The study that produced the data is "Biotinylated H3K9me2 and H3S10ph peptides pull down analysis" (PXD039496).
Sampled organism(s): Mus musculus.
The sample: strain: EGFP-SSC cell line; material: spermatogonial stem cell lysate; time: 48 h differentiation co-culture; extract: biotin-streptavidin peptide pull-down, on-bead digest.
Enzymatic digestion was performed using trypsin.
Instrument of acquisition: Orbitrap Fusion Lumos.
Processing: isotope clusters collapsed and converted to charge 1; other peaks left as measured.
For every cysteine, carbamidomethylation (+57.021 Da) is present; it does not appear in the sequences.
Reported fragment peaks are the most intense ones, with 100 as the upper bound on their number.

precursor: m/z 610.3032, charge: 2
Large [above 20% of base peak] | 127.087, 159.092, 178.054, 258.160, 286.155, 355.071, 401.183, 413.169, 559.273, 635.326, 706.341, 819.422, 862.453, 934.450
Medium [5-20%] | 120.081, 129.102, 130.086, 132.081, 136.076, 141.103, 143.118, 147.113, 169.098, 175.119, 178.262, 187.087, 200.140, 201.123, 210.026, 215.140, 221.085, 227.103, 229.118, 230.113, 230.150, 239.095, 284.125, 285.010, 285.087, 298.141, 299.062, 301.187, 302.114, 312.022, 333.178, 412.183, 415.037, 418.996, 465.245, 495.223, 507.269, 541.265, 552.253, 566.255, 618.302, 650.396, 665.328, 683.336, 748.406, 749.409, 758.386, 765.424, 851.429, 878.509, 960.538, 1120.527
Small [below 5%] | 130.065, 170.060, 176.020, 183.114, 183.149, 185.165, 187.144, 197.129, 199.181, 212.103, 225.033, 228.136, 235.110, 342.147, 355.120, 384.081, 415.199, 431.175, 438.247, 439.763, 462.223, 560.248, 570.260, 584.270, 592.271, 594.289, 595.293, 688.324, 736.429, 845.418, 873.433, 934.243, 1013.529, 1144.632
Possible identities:
#1 VWDLFPEADK: 0.99
Mods: none
Calculated monoisotopic mass: 1218.5921 Da
Error: -0.2 ppm
Cleavages seen: 8 of 9
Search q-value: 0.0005
Protein: Eukaryotic translation initiation factor 3 subunit C (Eif3c, Q8R1B4)
Peak assignments:
120.081	imm. F
129.102	y1-H2O
130.086	y1-NH3
147.113	y1
159.092	imm. W
258.160	a2
286.155	b2
298.141	int PEA
333.178	y3
401.183	b3
413.169	int PEAD
415.199	int WDL
462.223	y4
541.265	y5-H2O
552.253	y9-NH3^2
559.273	y5
688.324	y6-H2O
706.341	y6
758.386	b6
819.422	y7
934.450	y8
1120.527	y9